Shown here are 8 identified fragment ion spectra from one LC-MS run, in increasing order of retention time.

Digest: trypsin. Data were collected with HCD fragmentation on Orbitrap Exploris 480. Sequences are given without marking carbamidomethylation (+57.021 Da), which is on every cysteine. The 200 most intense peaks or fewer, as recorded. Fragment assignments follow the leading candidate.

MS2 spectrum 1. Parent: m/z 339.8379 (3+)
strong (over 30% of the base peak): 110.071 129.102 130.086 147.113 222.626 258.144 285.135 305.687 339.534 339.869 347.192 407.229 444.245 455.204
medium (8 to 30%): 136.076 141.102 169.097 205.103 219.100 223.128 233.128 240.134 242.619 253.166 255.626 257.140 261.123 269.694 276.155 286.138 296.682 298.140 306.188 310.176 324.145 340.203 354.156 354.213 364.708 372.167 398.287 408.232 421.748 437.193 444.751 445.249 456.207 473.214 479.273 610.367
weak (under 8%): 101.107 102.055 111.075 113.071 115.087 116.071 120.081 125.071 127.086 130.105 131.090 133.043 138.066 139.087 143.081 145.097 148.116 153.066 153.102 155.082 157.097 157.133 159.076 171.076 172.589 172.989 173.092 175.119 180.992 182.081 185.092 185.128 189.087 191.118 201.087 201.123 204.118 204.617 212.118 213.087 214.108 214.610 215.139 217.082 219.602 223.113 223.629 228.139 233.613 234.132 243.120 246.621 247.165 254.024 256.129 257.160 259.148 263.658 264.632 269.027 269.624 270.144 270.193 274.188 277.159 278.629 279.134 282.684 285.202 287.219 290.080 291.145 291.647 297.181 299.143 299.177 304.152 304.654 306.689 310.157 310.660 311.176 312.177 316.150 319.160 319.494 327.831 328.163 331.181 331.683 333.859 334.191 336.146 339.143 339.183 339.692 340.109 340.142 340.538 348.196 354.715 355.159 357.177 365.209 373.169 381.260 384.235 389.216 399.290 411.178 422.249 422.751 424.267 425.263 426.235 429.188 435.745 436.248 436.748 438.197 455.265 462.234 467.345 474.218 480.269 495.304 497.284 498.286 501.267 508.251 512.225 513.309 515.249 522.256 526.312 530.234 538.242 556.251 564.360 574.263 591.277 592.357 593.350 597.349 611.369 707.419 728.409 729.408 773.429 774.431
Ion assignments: y1 at 147.113, y2 at 276.155, y3 at 347.192, y4 at 444.245, y4^2+ at 222.626, b2 at 285.135, b3 at 372.167, b4 at 473.214, b5 at 574.263, y1-18 at 129.102, y1-17 at 130.086, y2-18 at 258.144, y4-18 at 426.235, b3-18 at 354.156, b4-18 at 455.204, b5-18 at 556.251, b5-18^2+ at 278.629, a2 at 257.140, int. PA-28 at 141.102, int. PA at 169.097, int. ST-18 at 171.076, int. AE-28 at 173.092, int. ST at 189.087, int. AE at 201.087, int. TPA at 270.144, int. PAE at 298.140, imm(K) at 101.107, imm(E) at 102.055, imm(H) at 110.071, imm(F) at 120.081, imm(H) isotope at 111.075, y1-18 isotope at 130.105, y1-17 isotope at 131.090, y1 isotope at 148.116, y4^2+ isotope at 223.128, y4^2+ 2nd isotope at 223.629, y2-18 isotope at 259.148, y2 isotope at 277.159, b2 isotope at 286.138, int. PAE isotope at 299.143, y3 isotope at 348.196, b3-18 isotope at 355.159, b3 isotope at 373.169, y4 isotope at 445.249, b4-18 isotope at 456.207, b4 isotope at 474.218
Candidates, best first:
  HFSTTPAEK (0.99)
Cleavages seen: 7 of 8

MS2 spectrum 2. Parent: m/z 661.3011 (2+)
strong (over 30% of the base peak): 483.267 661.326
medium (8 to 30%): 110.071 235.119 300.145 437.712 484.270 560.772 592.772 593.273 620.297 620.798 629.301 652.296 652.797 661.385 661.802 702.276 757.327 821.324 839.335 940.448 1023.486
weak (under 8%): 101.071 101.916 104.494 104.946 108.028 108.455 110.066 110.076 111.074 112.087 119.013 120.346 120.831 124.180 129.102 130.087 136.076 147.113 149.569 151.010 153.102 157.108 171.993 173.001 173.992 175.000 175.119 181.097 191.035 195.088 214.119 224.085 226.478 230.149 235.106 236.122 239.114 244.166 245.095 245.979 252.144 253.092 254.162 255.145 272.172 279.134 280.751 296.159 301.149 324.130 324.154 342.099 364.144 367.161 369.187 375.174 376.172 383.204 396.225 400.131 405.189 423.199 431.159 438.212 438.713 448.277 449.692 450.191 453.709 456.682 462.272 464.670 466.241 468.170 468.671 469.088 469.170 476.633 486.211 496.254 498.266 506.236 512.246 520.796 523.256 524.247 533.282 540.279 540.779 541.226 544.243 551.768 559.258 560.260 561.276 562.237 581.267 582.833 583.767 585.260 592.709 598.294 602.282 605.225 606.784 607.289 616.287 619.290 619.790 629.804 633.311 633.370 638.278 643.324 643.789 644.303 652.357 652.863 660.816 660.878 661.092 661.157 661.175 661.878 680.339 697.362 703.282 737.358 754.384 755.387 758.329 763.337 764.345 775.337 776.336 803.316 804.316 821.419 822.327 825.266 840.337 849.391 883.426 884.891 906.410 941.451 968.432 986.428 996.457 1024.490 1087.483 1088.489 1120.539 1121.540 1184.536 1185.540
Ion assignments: y1 at 175.119, y2 at 272.172, y4 at 483.267, y5 at 598.294, y6 at 697.362, y7 at 754.384, y8 at 883.426, y9 at 940.448, y10 at 1087.483, y10^2+ at 544.243, y11 at 1184.536, y11^2+ at 592.772, b2 at 235.119, b8 at 839.335, y1-18 at 157.108, y2-18 at 254.162, y2-17 at 255.145, y3-17 at 369.187, y4-17 at 466.241, y5-17 at 581.267, y6-17 at 680.339, y7-17 at 737.358, y10-64 at 1023.486, y10-64^2+ at 512.246, y11-64 at 1120.539, y11-64^2+ at 560.772, y11-18^2+ at 583.767, b3-18 at 364.144, b4-64 at 375.174, b8-64 at 775.337, b8-18 at 821.324, b10-64 at 986.428, precursor-64^2+ at 629.301, precursor-18^2+ at 652.296, int. PM[Oxidation] at 245.095, int. PM[Oxidation]GE at 431.159, imm(H) at 110.071, imm(R-17) at 112.087, imm(H) isotope at 111.074, b2 isotope at 236.122, y4 isotope at 484.270, y11-64^2+ isotope at 561.276, y11^2+ isotope at 593.273, precursor-64^2+ isotope at 629.804, precursor-18^2+ isotope at 652.797, y7 isotope at 755.387, b8-64 isotope at 776.336, b8-18 isotope at 822.327, b8 isotope at 840.337, y9 isotope at 941.451, y10-64 isotope at 1024.490, y10 isotope at 1088.489, y11-64 isotope at 1121.540, y11 isotope at 1185.540
Candidates, best first:
  HPM[Oxidation]GEGVDPNPR (0.99)
Cleavages seen: 10 of 11

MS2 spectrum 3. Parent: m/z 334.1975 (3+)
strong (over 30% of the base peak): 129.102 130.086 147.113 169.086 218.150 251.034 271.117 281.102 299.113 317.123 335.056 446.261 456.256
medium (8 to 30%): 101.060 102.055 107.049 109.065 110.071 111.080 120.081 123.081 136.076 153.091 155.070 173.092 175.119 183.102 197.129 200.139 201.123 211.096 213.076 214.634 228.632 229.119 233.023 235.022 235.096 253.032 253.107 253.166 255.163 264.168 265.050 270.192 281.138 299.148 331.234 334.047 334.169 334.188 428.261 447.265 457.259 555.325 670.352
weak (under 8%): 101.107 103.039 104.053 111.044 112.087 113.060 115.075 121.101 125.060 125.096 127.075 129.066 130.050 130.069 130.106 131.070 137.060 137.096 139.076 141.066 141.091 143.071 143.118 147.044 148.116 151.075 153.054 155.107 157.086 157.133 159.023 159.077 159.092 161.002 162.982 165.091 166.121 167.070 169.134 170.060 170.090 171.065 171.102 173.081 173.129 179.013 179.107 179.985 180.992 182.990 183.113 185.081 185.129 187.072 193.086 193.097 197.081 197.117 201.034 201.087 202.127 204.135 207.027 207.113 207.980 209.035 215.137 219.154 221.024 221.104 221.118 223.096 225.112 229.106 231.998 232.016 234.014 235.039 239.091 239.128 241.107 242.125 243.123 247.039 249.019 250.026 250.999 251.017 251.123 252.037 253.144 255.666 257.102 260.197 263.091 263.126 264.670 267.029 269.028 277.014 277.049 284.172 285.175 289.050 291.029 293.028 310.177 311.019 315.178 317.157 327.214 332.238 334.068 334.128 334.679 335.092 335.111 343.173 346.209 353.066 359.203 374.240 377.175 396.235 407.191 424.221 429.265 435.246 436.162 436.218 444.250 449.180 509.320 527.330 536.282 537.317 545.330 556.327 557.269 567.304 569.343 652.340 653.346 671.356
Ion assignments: y1 at 147.113, y2 at 218.150, y3 at 331.234, y3^2+ at 166.121, y4 at 446.261, y5 at 545.330, y8^2+ at 444.250, b2 at 270.192, b3 at 327.214, b4 at 456.256, b4^2+ at 228.632, b5 at 555.325, b6 at 670.352, y1-18 at 129.102, y1-17 at 130.086, y2-18 at 200.139, y2-17 at 201.123, y8-18^2+ at 435.246, b2-17 at 253.166, b3-18^2+ at 155.107, b5-18 at 537.317, b6-18 at 652.340, a4 at 428.261, a5 at 527.330, int. RGE at 343.173, imm(K) at 101.107, imm(E) at 102.055, imm(R-17) at 112.087, y1 isotope at 148.116, y2-17 isotope at 202.127, y2 isotope at 219.154, y3 isotope at 332.238, a4 isotope at 429.265, y4 isotope at 447.265, b4 isotope at 457.259, b5 isotope at 556.327, b6-18 isotope at 653.346, b6 isotope at 671.356
Candidates, best first:
  LRGEVDLAK (0.99)
Cleavages seen: 8 of 8

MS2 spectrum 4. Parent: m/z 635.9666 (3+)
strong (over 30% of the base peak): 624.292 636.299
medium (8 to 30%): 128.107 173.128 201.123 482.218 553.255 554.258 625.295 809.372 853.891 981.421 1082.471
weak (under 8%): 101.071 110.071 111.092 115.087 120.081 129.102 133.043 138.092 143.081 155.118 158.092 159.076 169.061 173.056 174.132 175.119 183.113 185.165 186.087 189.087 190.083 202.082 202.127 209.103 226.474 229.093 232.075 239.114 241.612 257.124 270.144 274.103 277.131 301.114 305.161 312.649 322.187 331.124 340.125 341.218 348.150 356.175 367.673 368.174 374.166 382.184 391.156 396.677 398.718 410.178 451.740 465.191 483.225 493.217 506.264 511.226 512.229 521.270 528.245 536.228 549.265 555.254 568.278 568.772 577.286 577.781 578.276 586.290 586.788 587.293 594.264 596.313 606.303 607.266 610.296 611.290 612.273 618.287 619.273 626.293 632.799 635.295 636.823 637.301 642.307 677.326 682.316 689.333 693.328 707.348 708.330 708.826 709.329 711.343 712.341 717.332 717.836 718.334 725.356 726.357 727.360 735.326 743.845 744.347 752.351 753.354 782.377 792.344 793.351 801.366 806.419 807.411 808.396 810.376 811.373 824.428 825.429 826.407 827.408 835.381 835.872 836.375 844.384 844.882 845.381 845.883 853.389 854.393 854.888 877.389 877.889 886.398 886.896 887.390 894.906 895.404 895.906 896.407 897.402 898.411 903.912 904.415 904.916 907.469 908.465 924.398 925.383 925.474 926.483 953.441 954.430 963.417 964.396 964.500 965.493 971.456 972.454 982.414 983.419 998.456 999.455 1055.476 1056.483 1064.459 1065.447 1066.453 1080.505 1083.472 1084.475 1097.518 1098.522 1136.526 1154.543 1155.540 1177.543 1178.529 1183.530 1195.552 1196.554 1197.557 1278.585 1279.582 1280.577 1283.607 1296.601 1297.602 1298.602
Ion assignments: y1 at 175.119, y2 at 322.187, y3 at 482.218, y3^2+ at 241.612, y4 at 553.255, y4^2+ at 277.131, y5 at 624.292, y5^2+ at 312.649, y6 at 752.351, y7 at 809.372, y8 at 924.398, y9 at 981.421, y10 at 1082.471, y11 at 1195.552, y12 at 1296.601, y13^2+ at 717.332, y16^2+ at 853.389, y17^2+ at 903.912, b2 at 201.123, b6 at 610.296, b7 at 711.343, b7^2+ at 356.175, b8 at 824.428, b9 at 925.474, b11 at 1097.518, b11^2+ at 549.265, b12 at 1154.543, b12^2+ at 577.781, b14^2+ at 677.326, y1-17 at 158.092, y2-17 at 305.161, y3-17 at 465.191, y4-17 at 536.228, y5-17 at 607.266, y6-17 at 735.326, y7-17 at 792.344, y7-17^2+ at 396.677, y9-18 at 963.417, y9-17 at 964.396, y10-18 at 1064.459, y10-17 at 1065.447, y11-18 at 1177.543, y11-17 at 1178.529, y12-18 at 1278.585, y12-17 at 1279.582, y13-18^2+ at 708.330, y14-18^2+ at 743.845, y15-17^2+ at 801.366, y16-18^2+ at 844.384, y16-17^2+ at 844.882, y17-18^2+ at 894.906, y17-17^2+ at 895.404, b2-18 at 183.113, b3-18 at 270.144, b7-18 at 693.328, b8-18 at 806.419, b9-18 at 907.469, b11-17 at 1080.505, b12-18 at 1136.526, b12-18^2+ at 568.772, b13-18^2+ at 632.799, a2 at 173.128, precursor^2+ at 953.441, int. AA-28 at 115.087, int. AA at 143.081, int. TG at 159.076, int. GD at 173.056, int. NA at 186.087, int. TS at 189.087, int. SN at 202.082, int. AH at 209.103, int. AC at 232.075, int. HT at 239.114, int. GQA at 257.124, int. TGD at 274.103, int. DGQ at 301.114, int. TGDG at 331.124, int. TSNA at 374.166, int. SNAH at 410.178, imm(Q) at 101.071, imm(H) at 110.071, imm(F) at 120.081, imm(C(cam)) at 133.043, a2 isotope at 174.132, b2 isotope at 202.127, y3 isotope at 483.225, y4 isotope at 554.258, y5 isotope at 625.295, y5 2nd isotope at 626.293, y13-18^2+ isotope at 708.826, y13-18^2+ 2nd isotope at 709.329, b7 isotope at 712.341, y13^2+ isotope at 717.836, y13^2+ 2nd isotope at 718.334, y14-18^2+ isotope at 744.347, y6 isotope at 753.354, y7-17 isotope at 793.351, y7 isotope at 810.376, y7 2nd isotope at 811.373, b8 isotope at 825.429, y16-17^2+ isotope at 845.381, y16-17^2+ 2nd isotope at 845.883, y16^2+ isotope at 853.891, y16^2+ 2nd isotope at 854.393, y16^2+ 3rd isotope at 854.888, y17-17^2+ isotope at 895.906, y17-17^2+ 2nd isotope at 896.407, y17^2+ isotope at 904.415, y17^2+ 2nd isotope at 904.916, b9-18 isotope at 908.465, b9 isotope at 926.483, y10-17 isotope at 1066.453, y10 isotope at 1083.472, y10 2nd isotope at 1084.475, b11 isotope at 1098.522, b12 isotope at 1155.540, y11 isotope at 1196.554, y11 2nd isotope at 1197.557, y12-17 isotope at 1280.577, y12 isotope at 1297.602, y12 2nd isotope at 1298.602
Candidates, best first:
  VTSNAHTLTGDGQAACFR (0.99)
Cleavages seen: 15 of 17

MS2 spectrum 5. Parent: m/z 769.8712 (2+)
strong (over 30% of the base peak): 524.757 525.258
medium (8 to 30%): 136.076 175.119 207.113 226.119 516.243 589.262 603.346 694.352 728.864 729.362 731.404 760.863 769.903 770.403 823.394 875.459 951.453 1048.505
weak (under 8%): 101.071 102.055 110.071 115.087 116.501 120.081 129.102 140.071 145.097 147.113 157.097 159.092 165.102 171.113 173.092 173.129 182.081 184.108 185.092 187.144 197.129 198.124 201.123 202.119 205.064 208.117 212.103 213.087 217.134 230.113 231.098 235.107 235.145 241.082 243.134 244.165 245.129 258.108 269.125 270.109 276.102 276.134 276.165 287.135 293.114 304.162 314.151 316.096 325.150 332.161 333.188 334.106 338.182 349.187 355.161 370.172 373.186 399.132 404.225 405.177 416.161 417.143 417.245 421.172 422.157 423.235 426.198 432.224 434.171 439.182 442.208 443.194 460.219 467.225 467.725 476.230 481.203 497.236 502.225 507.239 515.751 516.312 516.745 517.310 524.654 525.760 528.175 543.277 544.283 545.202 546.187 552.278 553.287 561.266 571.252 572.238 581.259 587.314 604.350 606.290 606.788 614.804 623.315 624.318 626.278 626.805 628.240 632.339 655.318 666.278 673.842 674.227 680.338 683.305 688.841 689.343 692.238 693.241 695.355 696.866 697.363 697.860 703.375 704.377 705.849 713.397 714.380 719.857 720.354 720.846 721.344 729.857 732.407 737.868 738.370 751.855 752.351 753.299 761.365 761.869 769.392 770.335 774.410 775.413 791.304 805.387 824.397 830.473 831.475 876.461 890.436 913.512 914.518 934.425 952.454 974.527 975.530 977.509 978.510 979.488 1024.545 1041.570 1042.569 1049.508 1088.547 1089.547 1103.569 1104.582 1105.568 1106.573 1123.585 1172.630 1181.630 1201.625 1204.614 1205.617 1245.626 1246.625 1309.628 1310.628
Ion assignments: y1 at 175.119, y2 at 304.162, y3 at 417.245, y4 at 516.312, y5 at 603.346, y6 at 731.404, y7 at 830.473, y8 at 977.509, y9 at 1105.568, y10^2+ at 626.805, y11 at 1309.628, y11^2+ at 655.318, b2 at 230.113, b3 at 287.135, b4 at 434.171, y6-18 at 713.397, y6-17 at 714.380, y8-64 at 913.512, y9-64 at 1041.570, y9-17 at 1088.547, y11-64 at 1245.626, y11-64^2+ at 623.315, b2-18 at 212.103, b2-17 at 213.087, b3-18 at 269.125, b3-17 at 270.109, b4-64 at 370.172, b4-18 at 416.161, b4-17 at 417.143, b5-17 at 545.202, b6-17 at 692.238, b7-17 at 791.304, a1 at 101.071, a2 at 202.119, precursor-64^2+ at 737.868, precursor-18^2+ at 760.863, imm(E) at 102.055, y5 isotope at 604.350, b6-17 isotope at 693.241, y6 isotope at 732.407, precursor-64^2+ isotope at 738.370, precursor-18^2+ isotope at 761.365, precursor-18^2+ 2nd isotope at 761.869, y7 isotope at 831.475, y8-64 isotope at 914.518, y8 isotope at 978.510, y9-64 isotope at 1042.569, y9-17 isotope at 1089.547, y9 isotope at 1106.573, y11-64 isotope at 1246.625, y11 isotope at 1310.628
Candidates, best first:
  QTGM[Oxidation]QM[Oxidation]VQSVLER (0.99)
Cleavages seen: 11 of 12

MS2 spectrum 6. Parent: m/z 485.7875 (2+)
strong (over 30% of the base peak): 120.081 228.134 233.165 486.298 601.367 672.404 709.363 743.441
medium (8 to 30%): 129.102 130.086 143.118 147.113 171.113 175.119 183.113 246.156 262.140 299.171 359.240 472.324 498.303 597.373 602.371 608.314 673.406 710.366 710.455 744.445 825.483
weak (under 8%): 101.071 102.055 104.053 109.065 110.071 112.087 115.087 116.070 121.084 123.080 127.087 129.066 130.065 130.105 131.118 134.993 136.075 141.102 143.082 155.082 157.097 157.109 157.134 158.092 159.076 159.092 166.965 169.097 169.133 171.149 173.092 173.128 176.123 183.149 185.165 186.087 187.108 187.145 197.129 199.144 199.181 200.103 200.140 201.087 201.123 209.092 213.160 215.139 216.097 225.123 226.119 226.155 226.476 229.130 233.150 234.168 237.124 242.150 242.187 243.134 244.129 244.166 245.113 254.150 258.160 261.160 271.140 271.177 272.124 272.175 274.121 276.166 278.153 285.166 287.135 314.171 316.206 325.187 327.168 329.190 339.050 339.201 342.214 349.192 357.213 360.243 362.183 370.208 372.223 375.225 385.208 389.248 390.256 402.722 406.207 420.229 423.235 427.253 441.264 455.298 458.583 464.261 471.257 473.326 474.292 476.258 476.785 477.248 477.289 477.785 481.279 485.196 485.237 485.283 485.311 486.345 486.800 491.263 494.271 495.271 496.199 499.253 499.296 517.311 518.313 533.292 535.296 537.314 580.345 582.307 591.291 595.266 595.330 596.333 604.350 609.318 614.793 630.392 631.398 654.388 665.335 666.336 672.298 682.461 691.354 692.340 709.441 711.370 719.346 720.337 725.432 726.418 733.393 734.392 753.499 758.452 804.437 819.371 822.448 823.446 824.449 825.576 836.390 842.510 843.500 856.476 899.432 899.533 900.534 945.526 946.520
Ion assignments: y1 at 175.119, y2 at 246.156, y3 at 359.240, y4 at 472.324, y5 at 601.367, y6 at 672.404, y7 at 743.441, y7^2+ at 372.223, y8 at 842.510, y9 at 899.533, b2 at 129.066, b3 at 228.134, b4 at 299.171, b5 at 370.208, b6 at 499.253, y1-18 at 157.109, y1-17 at 158.092, y2-17 at 229.130, y3-17 at 342.214, y4-17 at 455.298, y6-18 at 654.388, y7-17 at 726.418, y8-17 at 825.483, y9-18^2+ at 441.264, a2 at 101.071, a3 at 200.140, a4 at 271.177, a6 at 471.257, precursor-18^2+ at 476.785, int. AA-28 at 115.087, int. GV-28 at 129.102, int. AA at 143.082, int. VA-28 at 143.118, int. GV at 157.097, int. VA at 171.113, int. AE-28 at 173.092, int. AE at 201.087, int. EI-28 at 215.139, int. EI-18 at 225.123, int. VAA at 242.150, int. EI at 243.134, int. AAE at 272.124, int. AEI at 314.171, int. AAEI at 385.208, int. AEIL at 427.253, imm(E) at 102.055, imm(R-17) at 112.087, int. GV-28 isotope at 130.105, y1 isotope at 176.123, y3 isotope at 360.243, y4 isotope at 473.326, y5 isotope at 602.371, y6 isotope at 673.406, y7 isotope at 744.445, y9 isotope at 900.534
Candidates, best first:
  AGVAAEILAR (0.99)
Cleavages seen: 9 of 9

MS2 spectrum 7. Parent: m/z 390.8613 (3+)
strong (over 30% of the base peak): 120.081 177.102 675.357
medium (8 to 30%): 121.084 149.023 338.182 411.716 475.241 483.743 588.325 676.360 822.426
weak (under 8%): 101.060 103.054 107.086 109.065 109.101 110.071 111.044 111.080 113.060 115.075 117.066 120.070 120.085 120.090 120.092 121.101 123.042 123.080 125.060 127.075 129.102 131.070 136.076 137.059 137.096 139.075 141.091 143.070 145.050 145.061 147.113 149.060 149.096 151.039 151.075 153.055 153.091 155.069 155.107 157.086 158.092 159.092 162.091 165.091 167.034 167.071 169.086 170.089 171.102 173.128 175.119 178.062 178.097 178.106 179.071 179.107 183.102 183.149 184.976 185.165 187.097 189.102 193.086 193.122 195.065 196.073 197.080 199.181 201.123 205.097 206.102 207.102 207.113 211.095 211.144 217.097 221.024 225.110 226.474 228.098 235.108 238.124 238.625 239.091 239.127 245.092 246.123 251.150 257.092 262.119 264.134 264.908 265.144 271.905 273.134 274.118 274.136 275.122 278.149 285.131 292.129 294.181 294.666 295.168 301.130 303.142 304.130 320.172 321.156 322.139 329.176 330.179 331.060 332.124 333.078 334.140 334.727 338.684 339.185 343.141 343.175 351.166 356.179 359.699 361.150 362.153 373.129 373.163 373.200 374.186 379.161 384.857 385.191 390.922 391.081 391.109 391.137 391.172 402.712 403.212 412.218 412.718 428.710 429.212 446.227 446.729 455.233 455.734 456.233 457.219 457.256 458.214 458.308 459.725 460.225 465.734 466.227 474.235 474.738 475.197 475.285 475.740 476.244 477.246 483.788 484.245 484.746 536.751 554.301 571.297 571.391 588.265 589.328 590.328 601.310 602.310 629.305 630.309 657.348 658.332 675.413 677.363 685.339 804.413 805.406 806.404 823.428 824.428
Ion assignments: y1 at 175.119, y2 at 338.182, y3 at 475.241, y3^2+ at 238.124, y4 at 588.325, y4^2+ at 294.666, y5 at 675.357, y6 at 822.426, y6^2+ at 411.716, y7^2+ at 455.233, y8^2+ at 483.743, b2 at 205.097, b3 at 262.119, y1-17 at 158.092, y2-18 at 320.172, y2-17 at 321.156, y3-17 at 458.214, y4-17 at 571.297, y5-18 at 657.348, y5-17 at 658.332, y5-18^2+ at 329.176, y6-18 at 804.413, y6-17 at 805.406, y6-18^2+ at 402.712, y7-18^2+ at 446.227, y8-18^2+ at 474.738, a2 at 177.102, precursor-18^3+ at 384.857, int. GS-28 at 117.066, int. GS at 145.061, int. SL-28 at 173.128, int. SL at 201.123, int. SF-28 at 207.113, int. SF-18 at 217.097, int. SF at 235.108, int. LH at 251.150, int. HY-28 at 273.134, int. FGS-18 at 274.118, int. FGS at 292.129, int. HY at 301.130, int. SFS-18 at 304.130, int. SFS at 322.139, int. GSFS at 379.161, imm(H) at 110.071, imm(F) at 120.081, imm(Y) at 136.076, a2 isotope at 178.106, a2 2nd isotope at 179.107, b2 isotope at 206.102, y3^2+ isotope at 238.625, y3^2+ 2nd isotope at 239.127, int. FGS-18 isotope at 275.122, y4^2+ isotope at 295.168, y2 isotope at 339.185, precursor-18^3+ isotope at 385.191, y6-18^2+ isotope at 403.212, y6^2+ isotope at 412.218, y6^2+ 2nd isotope at 412.718, y7-18^2+ isotope at 446.729, y7^2+ isotope at 455.734, y7^2+ 2nd isotope at 456.233, y3 isotope at 476.244, y3 2nd isotope at 477.246, y8^2+ isotope at 484.245, y8^2+ 2nd isotope at 484.746, y4 isotope at 589.328, y4 2nd isotope at 590.328, y5 isotope at 676.360, y5 2nd isotope at 677.363, y6-17 isotope at 806.404, y6 isotope at 823.428, y6 2nd isotope at 824.428
Candidates, best first:
  GFGSFSLHYR (0.99)
Cleavages seen: 8 of 9

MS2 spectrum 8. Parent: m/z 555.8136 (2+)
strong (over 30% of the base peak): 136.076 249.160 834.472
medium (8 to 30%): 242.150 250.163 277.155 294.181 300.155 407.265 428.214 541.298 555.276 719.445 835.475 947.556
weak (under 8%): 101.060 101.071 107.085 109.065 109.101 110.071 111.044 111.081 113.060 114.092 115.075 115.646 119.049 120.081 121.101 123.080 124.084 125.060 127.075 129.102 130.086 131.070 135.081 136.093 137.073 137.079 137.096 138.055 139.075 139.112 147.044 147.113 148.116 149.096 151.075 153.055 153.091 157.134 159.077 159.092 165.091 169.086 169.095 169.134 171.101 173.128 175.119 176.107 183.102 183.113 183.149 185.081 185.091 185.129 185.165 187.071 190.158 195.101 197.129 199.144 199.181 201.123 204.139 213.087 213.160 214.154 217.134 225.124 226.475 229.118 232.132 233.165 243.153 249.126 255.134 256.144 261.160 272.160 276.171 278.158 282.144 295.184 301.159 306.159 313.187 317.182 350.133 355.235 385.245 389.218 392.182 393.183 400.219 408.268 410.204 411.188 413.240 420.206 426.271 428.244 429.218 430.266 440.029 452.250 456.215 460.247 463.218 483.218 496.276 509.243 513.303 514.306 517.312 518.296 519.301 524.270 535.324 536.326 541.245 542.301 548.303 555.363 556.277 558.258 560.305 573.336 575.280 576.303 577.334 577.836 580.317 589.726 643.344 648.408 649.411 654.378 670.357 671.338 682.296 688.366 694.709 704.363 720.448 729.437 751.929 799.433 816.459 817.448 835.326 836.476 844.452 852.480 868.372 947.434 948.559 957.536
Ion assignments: y1 at 147.113, y2 at 294.181, y3 at 407.265, y4 at 535.324, y5 at 648.408, y6 at 719.445, y7 at 834.472, y8 at 947.556, b2 at 277.155, b3 at 392.182, b4 at 463.218, b5 at 576.303, b6 at 704.363, b7 at 817.448, y1-18 at 129.102, y1-17 at 130.086, y2-18 at 276.171, y4-18 at 517.312, y4-17 at 518.296, y7-18 at 816.459, b7-18 at 799.433, a2 at 249.160, int. AL-28 at 157.134, int. DA-28 at 159.077, int. AL at 185.129, int. DA at 187.071, int. ID-28 at 201.123, int. LQ-28 at 214.154, int. ID at 229.118, int. IF-28 at 233.165, int. LQ at 242.150, int. IF at 261.160, int. IDA at 300.155, int. ALQ at 313.187, int. LQI at 355.235, int. QIF at 389.218, int. IDAL at 413.240, int. ALQI at 426.271, int. DALQ at 428.214, imm(Q) at 101.071, imm(F) at 120.081, imm(Y) at 136.076, imm(Y) isotope at 137.079, y1 isotope at 148.116, int. LQ isotope at 243.153, a2 isotope at 250.163, b2 isotope at 278.158, y2 isotope at 295.184, int. IDA isotope at 301.159, b3 isotope at 393.183, y3 isotope at 408.268, int. DALQ isotope at 429.218, y4-17 isotope at 519.301, y4 isotope at 536.326, y5 isotope at 649.411, y6 isotope at 720.448, y7 isotope at 835.475, y7 2nd isotope at 836.476, y8 isotope at 948.559
Candidates, best first:
  YIDALQIFK (0.99)
Cleavages seen: 8 of 8